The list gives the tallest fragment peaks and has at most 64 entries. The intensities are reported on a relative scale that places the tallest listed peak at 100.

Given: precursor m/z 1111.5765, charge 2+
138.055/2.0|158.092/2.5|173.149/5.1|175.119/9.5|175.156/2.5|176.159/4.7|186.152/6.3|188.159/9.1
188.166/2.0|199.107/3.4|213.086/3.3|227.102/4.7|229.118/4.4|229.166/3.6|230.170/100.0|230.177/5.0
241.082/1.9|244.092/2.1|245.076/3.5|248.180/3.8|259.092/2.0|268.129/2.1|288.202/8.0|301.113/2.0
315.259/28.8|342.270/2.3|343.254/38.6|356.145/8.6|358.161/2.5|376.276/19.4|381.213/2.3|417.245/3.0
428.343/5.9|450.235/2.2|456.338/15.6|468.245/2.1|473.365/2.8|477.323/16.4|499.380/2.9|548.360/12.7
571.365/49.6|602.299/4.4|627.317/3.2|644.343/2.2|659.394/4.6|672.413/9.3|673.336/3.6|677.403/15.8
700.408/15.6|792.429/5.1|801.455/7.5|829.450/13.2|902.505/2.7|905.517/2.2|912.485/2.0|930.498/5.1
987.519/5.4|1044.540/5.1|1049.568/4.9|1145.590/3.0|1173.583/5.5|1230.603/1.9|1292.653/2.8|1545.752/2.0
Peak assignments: {"y1+ +K[TMT6plex]": 376.28, "y2+ +T": 477.32, "y3+ +A": 548.36, "y4+ +E": 677.40, "y5+ +D": 792.43, "y6+ +L": 905.52, "y8+ +GS": 1049.57, "y11+ +GGE": 1292.65, "b1+ +[TMT6plex]-L": 343.25, "b2+ +L": 456.34, "b3+ +D": 571.37, "b4+ +E": 700.41, "b5+ +E": 829.45, "b6+ +T": 930.50, "b7+ +G": 987.52, "b8+ +G": 1044.54, "b9+ +E": 1173.58, "b10+ +G": 1230.60, "b13+ +SLD": 1545.75, "y4-H2O+": 659.39, "b6-H2O+": 912.49, "a1+": 315.26, "a2+": 428.34, "a4+": 672.41, "a5+": 801.46, "a6+": 902.51, "a9+": 1145.59, "internal-LD": 229.12, "internal-EE-H2O": 241.08, "internal-GGE": 244.09, "internal-DE": 245.08, "internal-EE": 259.09, "internal-GGEG": 301.11, "internal-LDE": 358.16, "whole tag": 230.17}
Best match: [TMT6plex]-LLDEETGGEGSLDEATK[TMT6plex]
Posterior probability: 99%
Mods: a TMT 6/10/11-plex tag on the N-terminus and a TMT 6/10/11-plex tag on K17
Chemical formula: C88[13C]8H158N20[15N]2O37
Theoretical neutral mass: 2221.1367 Da
Precursor error: +0.8 ppm
Intensity explained: 78%
Bonds covered: 16 of 16
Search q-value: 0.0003
Observed mass: 2221.138 Da

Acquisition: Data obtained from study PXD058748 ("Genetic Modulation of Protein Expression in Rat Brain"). The sample is from Rattus norvegicus. Sample conditions: material: whole brain. Digestion of the proteins employed trypsin. Peptides were fragmented with HCD and the spectra were recorded on Orbitrap Fusion.